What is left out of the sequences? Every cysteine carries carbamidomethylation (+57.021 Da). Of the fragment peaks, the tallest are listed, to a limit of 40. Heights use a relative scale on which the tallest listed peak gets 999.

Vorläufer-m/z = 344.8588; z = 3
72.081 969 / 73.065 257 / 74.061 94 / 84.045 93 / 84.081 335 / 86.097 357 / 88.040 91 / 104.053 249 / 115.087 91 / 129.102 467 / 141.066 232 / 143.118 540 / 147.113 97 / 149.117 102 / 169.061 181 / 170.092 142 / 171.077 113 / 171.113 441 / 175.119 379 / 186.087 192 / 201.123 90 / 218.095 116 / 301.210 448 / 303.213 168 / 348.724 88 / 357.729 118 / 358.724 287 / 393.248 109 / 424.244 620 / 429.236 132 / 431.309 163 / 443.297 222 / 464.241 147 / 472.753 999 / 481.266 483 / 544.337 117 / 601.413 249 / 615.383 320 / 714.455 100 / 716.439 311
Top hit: ANMDGLKKR (99%)
Modified residues: none; Theoretical neutral mass: 1031.5546 Da; Mass error: -0.0 ppm; Protein's organism: Homo sapiens; Neutral mass: 1031.555 Da
Ion assignments: 84.081 immonium K-NH3, 86.097 immonium L/I, 88.040 immonium D, 104.053 immonium M, 143.118 GL-CO internal, 169.061 b2-NH3, 171.113 GL internal, 175.119 y1, 186.087 b2, 301.210 y5(2+), 303.213 y2, 358.724 y6(2+), 424.244 y7(2+), 431.309 y3, 472.753 y8-NH3(2+), 481.266 y8(2+), 601.413 y5, 716.439 y6

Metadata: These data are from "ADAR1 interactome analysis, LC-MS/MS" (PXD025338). Species: Homo sapiens. Conditions of this sample: strain: HEK-293T; material: cells. The peptides result from digestion with trypsin. Spectra from Q Exactive, fragmentation method HCD.